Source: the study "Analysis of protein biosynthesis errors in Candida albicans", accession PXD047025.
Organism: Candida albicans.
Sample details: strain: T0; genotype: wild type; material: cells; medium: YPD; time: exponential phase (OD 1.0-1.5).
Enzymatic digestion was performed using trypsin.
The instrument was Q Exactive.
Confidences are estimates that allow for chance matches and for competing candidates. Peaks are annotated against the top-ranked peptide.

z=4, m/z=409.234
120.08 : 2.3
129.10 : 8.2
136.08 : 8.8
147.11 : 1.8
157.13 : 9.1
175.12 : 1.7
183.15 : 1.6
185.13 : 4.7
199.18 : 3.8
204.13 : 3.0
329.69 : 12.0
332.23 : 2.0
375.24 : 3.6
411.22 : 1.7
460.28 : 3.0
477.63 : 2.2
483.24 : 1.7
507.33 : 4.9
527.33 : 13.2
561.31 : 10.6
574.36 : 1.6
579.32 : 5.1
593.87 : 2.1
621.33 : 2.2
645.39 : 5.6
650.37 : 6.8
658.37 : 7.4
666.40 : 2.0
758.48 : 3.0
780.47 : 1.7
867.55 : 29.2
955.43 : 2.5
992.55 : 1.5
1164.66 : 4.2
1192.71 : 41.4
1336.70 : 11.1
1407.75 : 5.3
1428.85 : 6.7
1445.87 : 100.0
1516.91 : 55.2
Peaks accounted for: 129.10: y1-H2O, 136.08: Imm-Y, 147.11: y1, 199.18: a2, 332.23: y2, 574.36: y4, 645.39: y5, 758.48: y6, 1164.66: y9, 1336.70: y11, 1407.75: y12
Potential peptides:
#1 ILAGDYDKLAELK[Carbamidomethyl]K [35%]
#2 none of these [65%]
Measured neutral mass: 1632.907 Da